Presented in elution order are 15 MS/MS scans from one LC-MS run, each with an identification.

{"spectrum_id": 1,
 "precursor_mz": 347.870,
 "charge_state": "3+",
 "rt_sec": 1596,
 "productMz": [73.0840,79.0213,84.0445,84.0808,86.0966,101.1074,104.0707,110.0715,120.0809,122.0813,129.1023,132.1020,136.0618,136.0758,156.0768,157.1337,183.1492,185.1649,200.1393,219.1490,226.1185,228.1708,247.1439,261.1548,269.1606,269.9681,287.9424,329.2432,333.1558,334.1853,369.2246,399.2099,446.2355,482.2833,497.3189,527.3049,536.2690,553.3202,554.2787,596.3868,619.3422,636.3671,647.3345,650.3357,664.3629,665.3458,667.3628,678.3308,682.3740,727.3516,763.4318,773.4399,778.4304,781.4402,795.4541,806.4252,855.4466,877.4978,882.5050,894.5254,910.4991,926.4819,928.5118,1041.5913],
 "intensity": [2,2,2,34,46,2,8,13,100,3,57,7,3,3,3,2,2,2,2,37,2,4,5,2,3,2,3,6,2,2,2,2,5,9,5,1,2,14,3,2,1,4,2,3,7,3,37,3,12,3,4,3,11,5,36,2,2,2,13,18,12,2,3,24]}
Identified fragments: 84.0808 Imm-K-NH3, 86.0966 Imm-L/I, 101.1074 Imm-K, 110.0715 Imm-H, 120.0809 Imm-F, 132.1020 y1, 219.1490 a2, 228.1708 internal VK, 247.1439 b2, 269.1606 y2, 334.1853 y6^2, 399.2099 internal NAGR, 482.2833 y4, 553.3202 y5, 650.3357 y6-NH3, 667.3628 y6, 773.4399 b7, 778.4304 y7-NH3, 795.4541 y7, 877.4978 y8-NH3, 882.5050 a8, 894.5254 y8, 910.4991 b8, 1041.5913 p
Ranked matches: {"FVKNAGRHL": "99%"}

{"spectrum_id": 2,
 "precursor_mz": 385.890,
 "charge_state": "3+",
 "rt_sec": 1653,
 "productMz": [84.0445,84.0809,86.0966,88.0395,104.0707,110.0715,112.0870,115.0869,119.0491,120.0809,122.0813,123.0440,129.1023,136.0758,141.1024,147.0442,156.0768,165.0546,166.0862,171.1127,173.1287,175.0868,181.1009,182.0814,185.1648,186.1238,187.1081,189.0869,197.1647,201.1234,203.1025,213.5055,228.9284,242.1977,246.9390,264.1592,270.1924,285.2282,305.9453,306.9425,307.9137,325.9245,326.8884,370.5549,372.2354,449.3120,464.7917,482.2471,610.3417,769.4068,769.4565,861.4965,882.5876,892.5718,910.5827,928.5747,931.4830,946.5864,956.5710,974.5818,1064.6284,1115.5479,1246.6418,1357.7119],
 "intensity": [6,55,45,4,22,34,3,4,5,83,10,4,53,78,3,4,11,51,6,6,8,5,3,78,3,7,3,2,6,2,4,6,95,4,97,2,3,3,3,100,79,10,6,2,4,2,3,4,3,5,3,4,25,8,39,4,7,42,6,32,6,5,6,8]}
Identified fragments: 84.0809 Imm-K-NH3, 86.0966 Imm-L/I, 112.0870 Imm-R-NH3, 136.0758 Imm-Y, 182.0814 y1, 242.1977 a2, 264.1592 b4-H2O^2, 270.1924 b2, 861.4965 b7, 910.5827 b8-CH4SO, 946.5864 a8, 956.5710 b8-H2O, 974.5818 b8
Ranked matches: {"RIM[Oxidation]KKTSLY": "90%"}

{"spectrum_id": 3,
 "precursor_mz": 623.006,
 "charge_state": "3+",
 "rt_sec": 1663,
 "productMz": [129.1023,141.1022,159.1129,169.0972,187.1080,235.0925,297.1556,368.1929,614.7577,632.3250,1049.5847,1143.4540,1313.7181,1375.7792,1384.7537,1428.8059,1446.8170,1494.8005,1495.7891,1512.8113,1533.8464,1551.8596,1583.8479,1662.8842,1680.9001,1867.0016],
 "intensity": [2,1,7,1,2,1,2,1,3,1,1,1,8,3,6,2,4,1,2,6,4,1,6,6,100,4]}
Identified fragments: 159.1129 a2, 169.0972 b2-H2O, 187.1080 b2, 235.0925 y2, 297.1556 internal PAQ, 368.1929 internal PAQA, 632.3250 y6, 1313.7181 y12, 1384.7537 y13, 1494.8005 y14-H2O, 1495.7891 y14-NH3, 1512.8113 y14, 1583.8479 y15, 1662.8842 y16-H2O, 1680.9001 y16, 1867.0016 p
Ranked matches: {"SVPAQAPKRTQAPTKASE": "90%"}

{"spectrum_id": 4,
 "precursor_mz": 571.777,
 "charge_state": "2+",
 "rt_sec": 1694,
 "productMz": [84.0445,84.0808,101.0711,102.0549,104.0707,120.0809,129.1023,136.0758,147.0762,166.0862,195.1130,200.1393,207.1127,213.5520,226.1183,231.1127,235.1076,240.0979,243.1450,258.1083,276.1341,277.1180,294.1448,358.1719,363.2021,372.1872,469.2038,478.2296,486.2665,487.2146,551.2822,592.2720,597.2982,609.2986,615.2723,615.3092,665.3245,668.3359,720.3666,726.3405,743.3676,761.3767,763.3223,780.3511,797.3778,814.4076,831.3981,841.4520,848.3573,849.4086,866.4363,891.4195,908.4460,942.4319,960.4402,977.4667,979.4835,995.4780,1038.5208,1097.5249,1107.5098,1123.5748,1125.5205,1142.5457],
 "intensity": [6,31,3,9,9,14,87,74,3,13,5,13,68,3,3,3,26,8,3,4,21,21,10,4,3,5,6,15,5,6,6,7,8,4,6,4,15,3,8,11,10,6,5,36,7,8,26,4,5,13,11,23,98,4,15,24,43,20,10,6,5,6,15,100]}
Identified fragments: 84.0445 Imm-E-H2O, 84.0808 Imm-K-NH3, 101.0711 Imm-Q, 102.0549 Imm-E, 120.0809 Imm-F, 136.0758 Imm-Y, 166.0862 y1, 200.1393 internal AK, 207.1127 a2, 235.1076 b2, 240.0979 internal EQ-H2O, 243.1450 internal NK, 258.1083 internal EQ, 276.1341 y2-H2O, 277.1180 y2-NH3, 294.1448 y2, 358.1719 internal KDN, 363.2021 b3, 372.1872 internal NKE, 478.2296 b4, 486.2665 internal KDNK, 487.2146 internal DNKE, 551.2822 y4, 592.2720 b5, 665.3245 y5, 720.3666 b6, 763.3223 y6-NH3, 780.3511 y6, 831.3981 b7-H2O, 849.4086 b7, 891.4195 y7-NH3, 908.4460 y7, 960.4402 b8-NH3, 977.4667 b8, 979.4835 y8, 1142.5457 p
Ranked matches: {"YAKDNKEQF": "99%"}

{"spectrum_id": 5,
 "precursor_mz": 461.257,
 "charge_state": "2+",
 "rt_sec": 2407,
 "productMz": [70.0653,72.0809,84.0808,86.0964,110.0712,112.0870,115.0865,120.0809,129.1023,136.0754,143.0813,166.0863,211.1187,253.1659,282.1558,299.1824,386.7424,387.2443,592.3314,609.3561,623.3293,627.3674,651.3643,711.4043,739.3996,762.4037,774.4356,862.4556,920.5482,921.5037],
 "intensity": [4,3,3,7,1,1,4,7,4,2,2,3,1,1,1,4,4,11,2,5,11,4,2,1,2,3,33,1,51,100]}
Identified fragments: 70.0653 Imm-P, 112.0870 Imm-R-NH3, 115.0865 a2, 120.0809 Imm-F, 143.0813 b2, 166.0863 y1, 282.1558 b3-NH3, 299.1824 b3, 592.3314 b6-NH3, 609.3561 b6, 623.3293 y5, 739.3996 b7-NH3, 762.4037 y6-NH3, 921.5037 p
Ranked matches: {"AARPGRFF": "98%"}

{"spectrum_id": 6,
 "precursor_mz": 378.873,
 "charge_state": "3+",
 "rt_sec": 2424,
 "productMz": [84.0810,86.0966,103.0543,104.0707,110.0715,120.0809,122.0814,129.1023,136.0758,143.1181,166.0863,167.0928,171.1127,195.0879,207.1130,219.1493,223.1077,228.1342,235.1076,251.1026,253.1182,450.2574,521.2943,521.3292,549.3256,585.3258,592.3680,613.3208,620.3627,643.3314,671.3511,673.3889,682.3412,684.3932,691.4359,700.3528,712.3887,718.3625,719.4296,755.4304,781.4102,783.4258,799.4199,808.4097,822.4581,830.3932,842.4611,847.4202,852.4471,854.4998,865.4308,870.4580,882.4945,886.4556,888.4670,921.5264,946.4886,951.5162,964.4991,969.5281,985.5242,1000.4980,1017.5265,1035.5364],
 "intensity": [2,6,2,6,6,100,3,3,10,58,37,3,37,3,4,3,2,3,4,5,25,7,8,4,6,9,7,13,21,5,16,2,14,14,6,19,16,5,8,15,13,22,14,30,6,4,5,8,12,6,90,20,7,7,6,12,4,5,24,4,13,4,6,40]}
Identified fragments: 110.0715 Imm-H, 120.0809 Imm-F, 136.0758 Imm-Y, 143.1181 a2, 166.0863 y1, 167.0928 internal GH-CO, 171.1127 b2, 195.0879 internal GH, 223.1077 internal YS-CO, 228.1342 internal AVG, 235.1076 y2-H2O, 251.1026 internal YS, 253.1182 y2, 450.2574 internal VGHR, 592.3680 a6, 620.3627 b6, 671.3511 y5, 691.4359 a7, 719.4296 b7, 808.4097 y6, 847.4202 y7-H2O, 854.4998 a8, 865.4308 y7, 882.4945 b8, 946.4886 y8-H2O, 951.5162 b9-H2O, 964.4991 y8, 969.5281 b9, 1017.5265 y9-H2O, 1035.5364 y9
Ranked matches: {"VAVGHRVYSF": "99%"}

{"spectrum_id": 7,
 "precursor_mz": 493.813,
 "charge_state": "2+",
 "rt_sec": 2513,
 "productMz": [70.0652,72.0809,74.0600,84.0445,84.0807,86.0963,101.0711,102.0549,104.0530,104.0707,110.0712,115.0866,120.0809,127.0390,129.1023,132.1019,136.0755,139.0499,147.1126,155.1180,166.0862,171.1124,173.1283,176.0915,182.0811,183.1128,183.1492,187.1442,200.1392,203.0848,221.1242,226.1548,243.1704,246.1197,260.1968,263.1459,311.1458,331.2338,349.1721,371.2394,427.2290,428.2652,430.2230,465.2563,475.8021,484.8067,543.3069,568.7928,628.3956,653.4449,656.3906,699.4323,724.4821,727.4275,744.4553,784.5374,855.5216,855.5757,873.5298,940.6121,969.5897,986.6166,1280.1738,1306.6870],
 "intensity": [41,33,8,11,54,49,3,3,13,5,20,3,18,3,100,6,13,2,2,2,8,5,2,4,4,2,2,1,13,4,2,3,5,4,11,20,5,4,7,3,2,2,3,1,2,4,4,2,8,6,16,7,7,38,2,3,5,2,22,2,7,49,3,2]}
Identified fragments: 84.0807 Imm-K-NH3, 86.0963 Imm-L/I, 104.0530 Imm-M, 132.1019 y1, 203.0848 b2, 243.1704 y2-NH3, 260.1968 y2, 331.2338 y3, 428.2652 b8^2, 430.2230 b4, 484.8067 p-H2O^2, 543.3069 b5, 628.3956 a6, 656.3906 b6, 699.4323 a7, 727.4275 b7, 784.5374 y7, 855.5216 b8, 855.5757 y8, 986.6166 p
Ranked matches: {"MAARIIAKL": "99%"}

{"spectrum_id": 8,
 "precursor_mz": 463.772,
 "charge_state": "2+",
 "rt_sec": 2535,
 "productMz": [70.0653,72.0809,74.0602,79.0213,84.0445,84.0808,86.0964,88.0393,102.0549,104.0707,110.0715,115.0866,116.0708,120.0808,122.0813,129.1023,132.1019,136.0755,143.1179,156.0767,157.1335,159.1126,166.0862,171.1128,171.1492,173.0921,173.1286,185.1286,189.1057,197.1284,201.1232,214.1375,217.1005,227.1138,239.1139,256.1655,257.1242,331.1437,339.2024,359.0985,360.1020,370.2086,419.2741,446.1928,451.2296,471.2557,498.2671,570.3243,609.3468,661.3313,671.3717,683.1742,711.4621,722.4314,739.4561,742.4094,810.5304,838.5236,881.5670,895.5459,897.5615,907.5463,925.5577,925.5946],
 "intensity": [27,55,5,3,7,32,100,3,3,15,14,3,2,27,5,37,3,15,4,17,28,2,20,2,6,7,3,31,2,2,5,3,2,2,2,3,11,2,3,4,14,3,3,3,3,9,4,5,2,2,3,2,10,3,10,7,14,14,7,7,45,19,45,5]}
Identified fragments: 72.0809 Imm-V, 74.0602 Imm-T, 86.0964 Imm-L/I, 110.0715 Imm-H, 156.0767 y1, 157.1335 a2, 185.1286 b2, 239.1139 y2-H2O, 256.1655 b3, 257.1242 y2, 339.2024 b4-H2O, 370.2086 y3, 471.2557 y4, 570.3243 y5, 671.3717 y6, 742.4094 y7
Ranked matches: {"LAATVTITH": "99%"}

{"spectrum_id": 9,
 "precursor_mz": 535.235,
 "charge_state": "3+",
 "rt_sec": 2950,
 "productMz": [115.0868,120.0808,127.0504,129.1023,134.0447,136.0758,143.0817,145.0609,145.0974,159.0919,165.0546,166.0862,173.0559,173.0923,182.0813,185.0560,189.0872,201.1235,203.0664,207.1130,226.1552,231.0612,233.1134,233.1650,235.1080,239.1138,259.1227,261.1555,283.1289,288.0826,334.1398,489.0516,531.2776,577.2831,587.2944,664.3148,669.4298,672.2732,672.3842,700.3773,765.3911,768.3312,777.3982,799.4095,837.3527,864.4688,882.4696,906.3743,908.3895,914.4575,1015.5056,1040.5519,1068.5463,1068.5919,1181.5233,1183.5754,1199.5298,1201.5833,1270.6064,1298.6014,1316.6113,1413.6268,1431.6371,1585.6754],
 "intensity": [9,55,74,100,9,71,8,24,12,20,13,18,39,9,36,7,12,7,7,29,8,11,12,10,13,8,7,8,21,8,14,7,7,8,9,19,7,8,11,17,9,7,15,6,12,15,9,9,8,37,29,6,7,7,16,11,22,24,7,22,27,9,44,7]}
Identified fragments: 134.0447 y1, 145.0609 a2, 159.0919 Imm-W, 173.0559 b2, 233.1134 y2, 288.0826 b3, 577.2831 y5, 664.3148 y6, 777.3982 y7, 914.4575 y8, 1015.5056 y9, 1183.5754 y10-H2O, 1201.5833 y10, 1298.6014 y11-H2O, 1316.6113 y11, 1413.6268 y12-H2O, 1431.6371 y12
Ranked matches: {"GDDDWTHLSSKEVD": "99%"}

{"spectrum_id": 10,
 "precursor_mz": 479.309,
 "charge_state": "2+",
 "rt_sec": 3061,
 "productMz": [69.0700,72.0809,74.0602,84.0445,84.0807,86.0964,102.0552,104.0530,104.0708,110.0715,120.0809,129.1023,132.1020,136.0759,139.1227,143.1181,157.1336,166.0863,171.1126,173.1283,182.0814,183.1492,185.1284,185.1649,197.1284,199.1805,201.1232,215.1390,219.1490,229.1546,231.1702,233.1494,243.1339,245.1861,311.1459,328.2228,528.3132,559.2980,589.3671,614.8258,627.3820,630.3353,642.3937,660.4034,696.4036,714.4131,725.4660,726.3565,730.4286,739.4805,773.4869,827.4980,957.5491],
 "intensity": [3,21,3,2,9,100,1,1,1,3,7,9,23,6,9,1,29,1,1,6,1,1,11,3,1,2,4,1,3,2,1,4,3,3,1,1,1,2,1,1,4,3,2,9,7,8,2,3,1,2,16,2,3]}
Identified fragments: 72.0809 Imm-V, 74.0602 Imm-T, 86.0964 Imm-L/I, 132.1020 y1, 157.1336 a2, 173.1283 internal VT-CO, 185.1284 b2, 201.1232 internal VT, 215.1390 y2-H2O, 233.1494 y2, 589.3671 y5, 642.3937 y6-H2O, 660.4034 y6, 725.4660 b7, 773.4869 y7
Ranked matches: {"AIIARVTTL": "90%", "ALLGRLTTL": "5%"}

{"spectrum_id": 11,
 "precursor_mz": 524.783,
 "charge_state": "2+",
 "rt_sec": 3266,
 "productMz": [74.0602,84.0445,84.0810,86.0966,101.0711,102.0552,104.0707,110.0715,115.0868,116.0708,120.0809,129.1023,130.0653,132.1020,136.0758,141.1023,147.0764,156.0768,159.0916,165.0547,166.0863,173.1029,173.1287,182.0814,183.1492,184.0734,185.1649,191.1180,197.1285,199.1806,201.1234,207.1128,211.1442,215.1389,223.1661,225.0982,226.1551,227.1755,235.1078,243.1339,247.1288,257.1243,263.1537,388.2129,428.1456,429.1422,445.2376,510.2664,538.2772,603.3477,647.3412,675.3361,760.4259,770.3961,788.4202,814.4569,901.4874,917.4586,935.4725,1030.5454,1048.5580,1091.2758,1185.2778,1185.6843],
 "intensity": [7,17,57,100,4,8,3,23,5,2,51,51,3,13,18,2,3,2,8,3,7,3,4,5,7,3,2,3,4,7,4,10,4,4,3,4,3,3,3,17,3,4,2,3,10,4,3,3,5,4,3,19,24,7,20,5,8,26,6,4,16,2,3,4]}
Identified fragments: 84.0445 Imm-E-H2O, 86.0966 Imm-L/I, 102.0552 Imm-E, 110.0715 Imm-H, 120.0809 Imm-F, 132.1020 y1, 207.1128 a2, 235.1078 b2, 243.1339 y2-H2O, 538.2772 b4, 647.3412 a5, 675.3361 b5, 760.4259 a6, 788.4202 b6, 814.4569 y6, 901.4874 y7, 917.4586 b7, 1048.5580 p
Ranked matches: {"FSFRHLEL": "99%"}

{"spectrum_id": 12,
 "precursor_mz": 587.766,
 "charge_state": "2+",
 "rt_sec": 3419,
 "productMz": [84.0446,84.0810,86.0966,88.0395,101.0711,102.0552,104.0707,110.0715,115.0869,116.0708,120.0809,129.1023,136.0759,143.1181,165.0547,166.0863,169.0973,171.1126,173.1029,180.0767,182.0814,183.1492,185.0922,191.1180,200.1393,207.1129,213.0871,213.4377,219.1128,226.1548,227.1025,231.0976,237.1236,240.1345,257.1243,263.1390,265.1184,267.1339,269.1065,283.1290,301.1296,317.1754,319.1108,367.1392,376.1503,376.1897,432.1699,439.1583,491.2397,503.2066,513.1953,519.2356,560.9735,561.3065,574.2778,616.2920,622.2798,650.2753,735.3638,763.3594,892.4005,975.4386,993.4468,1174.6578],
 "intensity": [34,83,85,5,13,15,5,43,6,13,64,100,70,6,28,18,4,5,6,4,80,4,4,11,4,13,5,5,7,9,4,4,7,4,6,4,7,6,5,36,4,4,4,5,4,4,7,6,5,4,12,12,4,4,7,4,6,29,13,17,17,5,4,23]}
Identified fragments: 84.0446 Imm-E-H2O, 86.0966 Imm-L/I, 102.0552 Imm-E, 110.0715 Imm-H, 120.0809 Imm-F, 136.0759 Imm-Y, 182.0814 y1, 191.1180 a2, 213.0871 internal ET-H2O, 219.1128 b2, 231.0976 internal ET, 265.1184 y2-H2O, 269.1065 internal HM, 283.1290 y2, 301.1296 internal YH, 432.1699 internal YHM, 491.2397 a4, 503.2066 internal AYHM, 519.2356 b4, 622.2798 a5, 650.2753 b5, 735.3638 a6, 763.3594 b6, 892.4005 b7, 975.4386 b8-H2O, 993.4468 b8
Ranked matches: {"FAYHMIETY": "99%"}

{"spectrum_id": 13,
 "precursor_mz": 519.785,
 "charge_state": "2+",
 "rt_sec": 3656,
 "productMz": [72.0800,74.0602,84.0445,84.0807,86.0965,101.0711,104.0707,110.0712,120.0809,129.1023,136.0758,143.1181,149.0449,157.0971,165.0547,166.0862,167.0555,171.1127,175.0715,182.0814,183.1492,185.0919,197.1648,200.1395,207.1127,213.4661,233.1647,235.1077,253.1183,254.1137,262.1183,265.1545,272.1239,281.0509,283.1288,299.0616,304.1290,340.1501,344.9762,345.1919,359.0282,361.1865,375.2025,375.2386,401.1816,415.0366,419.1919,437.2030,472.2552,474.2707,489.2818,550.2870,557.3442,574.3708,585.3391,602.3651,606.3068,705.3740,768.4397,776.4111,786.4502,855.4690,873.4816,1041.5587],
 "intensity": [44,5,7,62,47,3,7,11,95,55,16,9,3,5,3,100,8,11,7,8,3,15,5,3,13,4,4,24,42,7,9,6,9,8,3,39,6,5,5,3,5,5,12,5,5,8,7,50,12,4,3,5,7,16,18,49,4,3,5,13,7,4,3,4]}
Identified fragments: 72.0800 Imm-V, 84.0807 Imm-K-NH3, 86.0965 Imm-L/I, 120.0809 Imm-F, 157.0971 internal PS-CO, 166.0862 y1, 175.0715 internal SS, 185.0919 internal PS, 235.1077 y2-H2O, 253.1183 y2, 254.1137 internal PSS-H2O, 262.1183 internal FN, 272.1239 internal PSS, 340.1501 y3, 361.1865 internal VFN, 375.2025 internal FNI, 375.2386 b3, 419.1919 y4-H2O, 437.2030 y4, 472.2552 b4-NH3, 474.2707 internal VFNI, 489.2818 b4, 550.2870 y5, 574.3708 a5, 585.3391 b5-NH3, 602.3651 b5, 768.4397 b7-H2O, 786.4502 b7, 855.4690 b8-H2O, 873.4816 b8
Ranked matches: {"KVFNIPSSF": "99%"}

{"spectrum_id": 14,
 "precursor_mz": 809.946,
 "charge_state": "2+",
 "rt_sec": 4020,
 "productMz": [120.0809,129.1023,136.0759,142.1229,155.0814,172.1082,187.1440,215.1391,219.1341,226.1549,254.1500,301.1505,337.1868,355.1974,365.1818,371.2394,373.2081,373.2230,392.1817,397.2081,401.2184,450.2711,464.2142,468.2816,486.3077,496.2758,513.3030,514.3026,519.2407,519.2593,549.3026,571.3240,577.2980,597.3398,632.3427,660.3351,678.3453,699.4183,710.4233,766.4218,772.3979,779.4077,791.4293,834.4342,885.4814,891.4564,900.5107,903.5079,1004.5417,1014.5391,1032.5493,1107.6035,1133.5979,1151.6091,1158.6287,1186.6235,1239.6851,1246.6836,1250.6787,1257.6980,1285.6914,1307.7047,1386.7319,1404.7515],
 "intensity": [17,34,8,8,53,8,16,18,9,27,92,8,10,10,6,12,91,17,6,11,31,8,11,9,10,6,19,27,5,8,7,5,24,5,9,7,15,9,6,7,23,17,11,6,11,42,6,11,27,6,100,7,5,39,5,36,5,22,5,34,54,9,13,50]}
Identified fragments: 120.0809 Imm-F, 187.1440 a2, 215.1391 b2, 219.1341 y2, 254.1500 internal PGV, 355.1974 y4-H2O, 373.2081 y4, 401.2184 internal PGVF, 450.2711 b5-H2O, 468.2816 b5, 514.3026 internal PGVFI, 571.3240 internal PGVFIG, 597.3398 b6-H2O, 710.4233 b7-H2O, 834.4342 y8, 891.4564 y9, 1004.5417 y10, 1133.5979 y11-H2O, 1151.6091 y11, 1246.6836 b12, 1250.6787 y12, 1307.7047 y13, 1386.7319 y14-H2O, 1404.7515 y14
Ranked matches: {"LTPGVFIGKGFEPGVT": "99%"}

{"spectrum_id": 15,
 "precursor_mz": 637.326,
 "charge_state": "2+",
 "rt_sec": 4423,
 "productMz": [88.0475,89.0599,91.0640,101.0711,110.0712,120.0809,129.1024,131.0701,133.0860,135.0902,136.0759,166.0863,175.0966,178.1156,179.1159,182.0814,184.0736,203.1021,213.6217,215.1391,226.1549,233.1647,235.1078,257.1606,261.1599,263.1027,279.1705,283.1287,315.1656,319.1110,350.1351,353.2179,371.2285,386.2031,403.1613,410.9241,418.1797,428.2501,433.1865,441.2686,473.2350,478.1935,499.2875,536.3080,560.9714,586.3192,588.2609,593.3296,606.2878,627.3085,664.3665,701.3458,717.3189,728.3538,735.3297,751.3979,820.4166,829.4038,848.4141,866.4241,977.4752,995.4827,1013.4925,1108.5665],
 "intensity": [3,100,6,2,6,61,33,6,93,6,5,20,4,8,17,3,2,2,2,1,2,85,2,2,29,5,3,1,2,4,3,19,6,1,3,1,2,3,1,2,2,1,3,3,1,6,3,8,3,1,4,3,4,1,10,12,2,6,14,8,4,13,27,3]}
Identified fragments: 120.0809 Imm-F, 166.0863 y1, 233.1647 a2, 235.1078 internal FD-CO, 257.1606 internal AGK, 261.1599 b2, 263.1027 internal FD, 279.1705 y2, 315.1656 internal GKE, 350.1351 internal FDS, 353.2179 internal KEL-H2O, 371.2285 internal KEL, 386.2031 internal AGKE, 428.2501 internal GKEL, 536.3080 y4, 593.3296 y5, 664.3665 y6, 751.3979 y7, 977.4752 b9-H2O, 995.4827 b9, 1013.4925 y9, 1108.5665 b10
Ranked matches: {"FIFDSAGKELF": "99%"}

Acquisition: Species in the dataset: Homo sapiens and Human immunodeficiency virus 1. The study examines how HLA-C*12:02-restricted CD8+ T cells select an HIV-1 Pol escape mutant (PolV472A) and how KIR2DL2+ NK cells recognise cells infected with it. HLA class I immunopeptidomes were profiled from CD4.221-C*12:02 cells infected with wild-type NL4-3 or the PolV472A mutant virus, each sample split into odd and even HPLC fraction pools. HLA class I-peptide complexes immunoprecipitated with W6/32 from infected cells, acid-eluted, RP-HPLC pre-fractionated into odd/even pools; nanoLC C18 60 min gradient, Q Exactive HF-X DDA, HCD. These peptides were analyzed without prior protease digestion.